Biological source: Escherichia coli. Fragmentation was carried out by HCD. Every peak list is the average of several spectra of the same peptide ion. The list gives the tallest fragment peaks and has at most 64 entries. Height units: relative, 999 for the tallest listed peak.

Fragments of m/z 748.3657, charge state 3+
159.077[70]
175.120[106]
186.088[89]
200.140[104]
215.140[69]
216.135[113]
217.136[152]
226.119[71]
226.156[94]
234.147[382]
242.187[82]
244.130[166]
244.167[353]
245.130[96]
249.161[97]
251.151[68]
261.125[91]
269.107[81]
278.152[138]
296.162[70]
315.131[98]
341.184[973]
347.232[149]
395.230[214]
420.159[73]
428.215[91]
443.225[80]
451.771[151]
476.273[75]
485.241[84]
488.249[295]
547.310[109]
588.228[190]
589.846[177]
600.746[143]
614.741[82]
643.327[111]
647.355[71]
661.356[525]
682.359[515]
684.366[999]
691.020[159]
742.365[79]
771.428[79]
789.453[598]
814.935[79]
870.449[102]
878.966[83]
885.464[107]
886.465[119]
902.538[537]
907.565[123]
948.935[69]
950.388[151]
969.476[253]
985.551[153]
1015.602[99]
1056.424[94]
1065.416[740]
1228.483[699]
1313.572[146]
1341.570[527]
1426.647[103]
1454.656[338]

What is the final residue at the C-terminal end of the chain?
Residue: lysine (K).

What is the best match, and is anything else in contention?
GDYEDRVDDYIIKNAELSK, 99%

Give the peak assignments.
186.088 is int(NA) | 216.135 is y(2)-H2O | 234.147 is y(2) | 242.187 is int(IK) | 315.131 is int(NAE) | 347.232 is y(3) | 395.230 is y(7)²⁺ | 428.215 is int(NAEL) | 443.225 is int(KNAE) | 451.771 is y(8)²⁺ | 476.273 is y(4) | 547.310 is y(5) | 589.846 is y(10)²⁺ | 614.741 is b(10)²⁺ | 647.355 is y(11)²⁺ | 661.356 is y(6) | 691.020 is y(17)³⁺ | 742.365 is prec-H2O³⁺ | 789.453 is y(7) | 902.538 is y(8) | 948.935 is b(16)²⁺ | 950.388 is b(8) | 1065.416 is b(9) | 1228.483 is b(10) | 1313.572 is a(11) | 1341.570 is b(11) | 1426.647 is a(12) | 1454.656 is b(12)